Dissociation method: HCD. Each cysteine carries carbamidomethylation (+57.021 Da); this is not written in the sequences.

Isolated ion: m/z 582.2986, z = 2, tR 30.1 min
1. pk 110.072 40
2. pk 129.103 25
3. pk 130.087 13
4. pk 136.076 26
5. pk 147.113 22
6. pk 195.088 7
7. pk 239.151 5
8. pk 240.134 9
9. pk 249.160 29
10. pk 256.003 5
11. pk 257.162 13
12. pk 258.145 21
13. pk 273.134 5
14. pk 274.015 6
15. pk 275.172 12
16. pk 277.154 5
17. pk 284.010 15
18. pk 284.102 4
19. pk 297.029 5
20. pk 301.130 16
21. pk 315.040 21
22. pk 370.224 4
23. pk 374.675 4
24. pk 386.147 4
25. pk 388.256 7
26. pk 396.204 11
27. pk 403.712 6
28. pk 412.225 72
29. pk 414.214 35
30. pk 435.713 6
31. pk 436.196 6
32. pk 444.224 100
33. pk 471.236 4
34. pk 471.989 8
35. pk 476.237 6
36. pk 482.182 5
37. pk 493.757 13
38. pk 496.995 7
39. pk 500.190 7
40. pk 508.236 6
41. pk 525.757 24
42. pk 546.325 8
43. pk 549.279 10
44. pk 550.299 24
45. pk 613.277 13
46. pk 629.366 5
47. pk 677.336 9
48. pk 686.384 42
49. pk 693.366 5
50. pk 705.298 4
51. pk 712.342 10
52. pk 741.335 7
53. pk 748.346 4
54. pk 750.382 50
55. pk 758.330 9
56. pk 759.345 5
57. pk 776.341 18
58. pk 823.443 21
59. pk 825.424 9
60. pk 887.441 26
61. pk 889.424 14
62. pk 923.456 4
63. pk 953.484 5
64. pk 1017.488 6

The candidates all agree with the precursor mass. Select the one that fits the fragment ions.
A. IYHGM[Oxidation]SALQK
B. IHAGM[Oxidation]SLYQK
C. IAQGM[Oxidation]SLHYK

A, that is, IYHGM[Oxidation]SALQK.

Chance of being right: 0.99
Labelled peaks:
- y8++, 444.224
- y8-CH4SO++, 412.225
- y7, 750.382
- y7-CH4SO, 686.384
- H immonium, 110.072
- b3, 414.214
- a2, 249.160
- Y immonium, 136.076
- y8, 887.441
- y1-H2O, 129.103
- precursor-CH4SO++, 550.299
- y9++, 525.757
- y1, 147.113
- y8-CH4SO, 823.443
- y2-NH3, 258.145
- b7, 776.341
- int. YH, 301.130
- b8, 889.424
- y1-NH3, 130.087
- y9-CH4SO++, 493.757
- y2-H2O, 257.162
- y2, 275.172
- b3-H2O, 396.204
- b7-CH4SO, 712.342
- b7-H2O, 758.330
- b8-CH4SO, 825.424
- y5, 546.325
- int. HG, 195.088
- y3, 388.256
- b9, 1017.488
- y8-NH3++, 435.713
- y6, 693.366
- y6-CH4SO, 629.366
- int. YH-CO, 273.134
- b2, 277.154
- b9-CH4SO, 953.484
- b6, 705.298
- a7, 748.346
- b4, 471.236